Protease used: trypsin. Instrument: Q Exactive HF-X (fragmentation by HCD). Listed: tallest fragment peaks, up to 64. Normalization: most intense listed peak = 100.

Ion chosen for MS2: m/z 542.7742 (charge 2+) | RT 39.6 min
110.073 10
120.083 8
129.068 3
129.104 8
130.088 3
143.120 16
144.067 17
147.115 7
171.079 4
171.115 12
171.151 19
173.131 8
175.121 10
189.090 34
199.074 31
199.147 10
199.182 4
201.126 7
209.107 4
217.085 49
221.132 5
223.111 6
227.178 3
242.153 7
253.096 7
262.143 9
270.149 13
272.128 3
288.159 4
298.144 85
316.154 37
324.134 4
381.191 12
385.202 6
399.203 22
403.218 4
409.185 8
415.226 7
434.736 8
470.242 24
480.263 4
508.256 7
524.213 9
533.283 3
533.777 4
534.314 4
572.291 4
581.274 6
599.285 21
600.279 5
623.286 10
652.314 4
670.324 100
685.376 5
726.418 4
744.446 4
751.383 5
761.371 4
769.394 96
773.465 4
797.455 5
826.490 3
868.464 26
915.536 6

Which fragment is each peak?
147.115: y1 +K | 262.143: y2 +D | 399.203: y3 +H | 470.242: y4 +A | 599.285: y5 +E | 670.324: y6 +A | 769.394: y7 +V | 385.202: y7(2+) | 868.464: y8 +V | 434.736: y8(2+) | 217.085: b2 +DT | 316.154: b3 +V | 415.226: b4 +V | 129.104: y1-H2O | 130.088: y1-NH3 | 381.191: y3-H2O | 581.274: y5-H2O | 652.314: y6-H2O | 751.383: y7-H2O | 199.074: b2-H2O | 298.144: b3-H2O | 189.090: a2 | 288.159: a3 | 143.120: internal-VA-CO | 171.115: internal-VA | 171.151: internal-VV-CO | 173.131: internal-TV-CO | 199.147: internal-VV | 201.126: internal-TV | 209.107: internal-AH | 253.096: internal-HD | 272.128: internal-AEA | 324.134: internal-AHD | 409.185: internal-AEAH | 110.073: imm H

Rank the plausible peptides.
DTVVAEAHDK 99%

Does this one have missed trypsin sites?
Zero missed sites.

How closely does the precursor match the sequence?
The mass error is +13.1 ppm, as the calculated m/z is 542.7671.

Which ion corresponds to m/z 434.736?
m/z 434.736 is y8(2+): the last 8 residues (VVAEAHDK), charge 2+.

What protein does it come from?
N-acetyltransferase (KII88_08255, A0AB35G0Q5, Leuconostoc gelidum), residues 56 to 65 (other genes whose proteins hold it: 3).